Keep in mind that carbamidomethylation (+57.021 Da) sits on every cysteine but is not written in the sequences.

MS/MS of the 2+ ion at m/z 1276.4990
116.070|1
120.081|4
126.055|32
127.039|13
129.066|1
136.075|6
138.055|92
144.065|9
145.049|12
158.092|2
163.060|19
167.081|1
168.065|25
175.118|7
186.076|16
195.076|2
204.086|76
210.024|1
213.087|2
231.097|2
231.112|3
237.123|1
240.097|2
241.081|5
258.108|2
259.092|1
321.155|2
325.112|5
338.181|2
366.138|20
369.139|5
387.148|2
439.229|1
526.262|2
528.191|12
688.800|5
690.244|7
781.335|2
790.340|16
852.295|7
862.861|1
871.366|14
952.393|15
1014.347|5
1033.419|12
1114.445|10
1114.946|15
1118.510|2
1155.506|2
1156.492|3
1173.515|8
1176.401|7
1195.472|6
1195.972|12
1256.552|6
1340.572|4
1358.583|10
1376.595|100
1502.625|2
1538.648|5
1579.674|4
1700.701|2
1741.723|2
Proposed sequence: EEQFN(HexNAc2Hex6)STYR
How sure: 0.90
Alternatives: none
Modified residues: an N-glycan of composition HexNAc2Hex6 on N5
Bonds covered: 6 of 8
Protein match: Immunoglobulin heavy constant gamma 4 (IGHG4, P01861)
Species: Homo sapiens
Observed mass: 2550.983 Da
Residues the ladder does not order: F4-N5
Explained peaks:
175.118 → y1+
338.181 → y2+
439.229 → y3+
526.262 → y4+
259.092 → b2+
387.148 → b3+
158.092 → y1-NH3+
321.155 → y2-NH3+
241.081 → b2-H2O+
369.139 → b3-H2O+
231.097 → a2+
138.055 → oxonium HexNAc fragment
144.065 → oxonium HexNAc fragment
168.065 → oxonium HexNAc-2H2O
186.076 → oxonium HexNAc-H2O
204.086 → oxonium HexNAc
366.138 → oxonium HexHexNAc
528.191 → oxonium Hex2HexNAc
688.800 → Y1++
790.340 → Y2++
871.366 → Y3++
952.393 → Y4++
1033.419 → Y5++
1173.515 → Y0+
1376.595 → Y1+
1579.674 → Y2+
1741.723 → Y3+
240.097 → internal-EQ-H2O
258.108 → internal-EQ
120.081 → imm F
136.075 → imm Y

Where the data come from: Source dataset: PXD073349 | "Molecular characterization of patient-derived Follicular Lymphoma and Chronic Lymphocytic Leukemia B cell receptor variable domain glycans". Biological source: Homo sapiens. Sample conditions: material: B cell receptor immunoglobulin (gel band); isotype: IgG. The proteins underwent trypsin digestion. The mass spectrometer used for acquisition was Orbitrap Exploris 480.